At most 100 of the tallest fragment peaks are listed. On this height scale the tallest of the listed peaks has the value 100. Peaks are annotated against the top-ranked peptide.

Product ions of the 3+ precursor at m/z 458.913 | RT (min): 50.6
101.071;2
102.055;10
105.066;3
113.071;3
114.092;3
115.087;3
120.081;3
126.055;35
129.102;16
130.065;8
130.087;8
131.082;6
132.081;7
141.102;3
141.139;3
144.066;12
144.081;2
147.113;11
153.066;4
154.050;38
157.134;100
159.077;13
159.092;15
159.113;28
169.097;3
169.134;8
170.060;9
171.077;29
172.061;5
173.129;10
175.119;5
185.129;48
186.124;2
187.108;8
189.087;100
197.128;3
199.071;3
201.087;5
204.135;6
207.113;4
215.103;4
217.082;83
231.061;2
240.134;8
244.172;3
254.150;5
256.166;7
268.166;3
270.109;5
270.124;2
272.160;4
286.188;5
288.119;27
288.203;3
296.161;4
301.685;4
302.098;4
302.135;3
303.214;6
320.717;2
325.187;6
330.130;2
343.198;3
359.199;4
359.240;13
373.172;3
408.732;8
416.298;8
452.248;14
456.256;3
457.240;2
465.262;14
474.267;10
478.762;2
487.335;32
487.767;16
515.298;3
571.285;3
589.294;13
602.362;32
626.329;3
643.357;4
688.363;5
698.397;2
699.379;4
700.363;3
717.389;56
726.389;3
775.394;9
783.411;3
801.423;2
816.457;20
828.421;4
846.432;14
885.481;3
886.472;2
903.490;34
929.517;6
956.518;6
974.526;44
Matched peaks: 147.113 is y1, 303.214 is y2, 416.298 is y3, 487.335 is y4, 244.172 is y4^2, 602.362 is y5, 301.685 is y5^2, 717.389 is y6, 359.199 is y6^2, 816.457 is y7, 408.732 is y7^2, 903.490 is y8, 452.248 is y8^2, 974.526 is y9, 487.767 is y9^2, 217.082 is b2, 288.119 is b3, 129.102 is y1-18, 130.087 is y1-17, 286.188 is y2-17, 699.379 is y6-18, 700.363 is y6-17, 885.481 is y8-18, 956.518 is y9-18, 478.762 is y9-18^2, 199.071 is b2-18, 270.109 is b3-18, 189.087 is a2, 131.082 is internal-AS-28, 157.134 is internal-AI-28, 159.077 is internal-AS, 159.113 is internal-SV-28, 169.097 is internal-SV-18, 185.129 is internal-AI, 187.108 is internal-SV, 201.087 is internal-EA, 215.103 is internal-VD, 231.061 is internal-DD, 254.150 is internal-IAS-18, 256.166 is internal-AIA, 272.160 is internal-IAS, 302.098 is internal-DDA, 302.135 is internal-SVD, 330.130 is internal-VDD, 343.198 is internal-AIAS, 373.172 is internal-ASVD, 456.256 is internal-DAIR, 102.055 is imm(E)
Interpretation: SEAIASVDDAIRK
Probability: 0.99
Intensity explained: 69%; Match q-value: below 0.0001; Protein match: Epidermal growth factor receptor kinase substrate 8-like protein 2 (Eps8l2, Q99K30); Protein's organism: Mus musculus; Order not shown by the fragments: S1-E2

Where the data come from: The sample material stems from Mus musculus. Sample conditions: fraction: SAX fraction pH 11. Proteolysis was carried out with trypsin. Fragmentation used: HCD.